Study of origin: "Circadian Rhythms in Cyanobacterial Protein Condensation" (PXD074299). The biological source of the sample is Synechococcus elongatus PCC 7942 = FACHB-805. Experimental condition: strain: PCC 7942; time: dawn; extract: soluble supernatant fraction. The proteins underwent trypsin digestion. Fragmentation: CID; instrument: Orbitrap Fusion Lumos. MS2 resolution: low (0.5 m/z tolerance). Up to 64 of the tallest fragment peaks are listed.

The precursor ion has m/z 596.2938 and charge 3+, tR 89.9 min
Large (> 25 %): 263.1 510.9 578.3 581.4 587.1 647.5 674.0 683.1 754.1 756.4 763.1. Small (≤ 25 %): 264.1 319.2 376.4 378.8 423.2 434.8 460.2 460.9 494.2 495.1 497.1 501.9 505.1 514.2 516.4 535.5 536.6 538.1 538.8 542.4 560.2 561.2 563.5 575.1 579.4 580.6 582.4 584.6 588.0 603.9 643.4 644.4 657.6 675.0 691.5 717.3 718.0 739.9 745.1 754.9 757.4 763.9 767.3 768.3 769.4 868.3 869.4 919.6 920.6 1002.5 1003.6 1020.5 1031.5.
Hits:
1) [+229.1629]-ANVEIYTWSAC[+57.0215]PF - 99%
Mods: a TMT 6/10/11-plex tag on the N-terminus and carbamidomethylation on C11
Molecular formula: C80[13C]4H120N17[15N]O23S
Calculated mass: 1785.8599 Da
Mass error: -0.2 ppm
Intensity explained: 69%
Bonds covered: 9 of 12
Precursor neutral mass: 1785.860 Da
Peptide ends: one end was not made by the enzyme
Fragment annotation: b11-H2O^2 at 754.1; y2 at 263.1; b7^2 at 510.9; b10-H2O^2 at 674.0; b11^2 at 763.1; b9^2 at 647.5; b5 at 756.4; y5 at 581.4; b10^2 at 683.1; y6 at 767.3; b6^2 at 460.2; y3 at 423.2; b7-H2O^2 at 501.9; b4 at 643.4; y7 at 868.3; y4 at 494.2; y6 13C at 768.3; b5 13C at 757.4; b8^2 at 603.9; b6 at 919.6; b5^2 at 378.8; y8 at 1031.5; y5 13C at 582.4; y7 13C at 869.4; b7-H2O at 1002.5; b3 at 514.2; b4 13C at 644.4; b7 at 1020.5; b6 13C at 920.6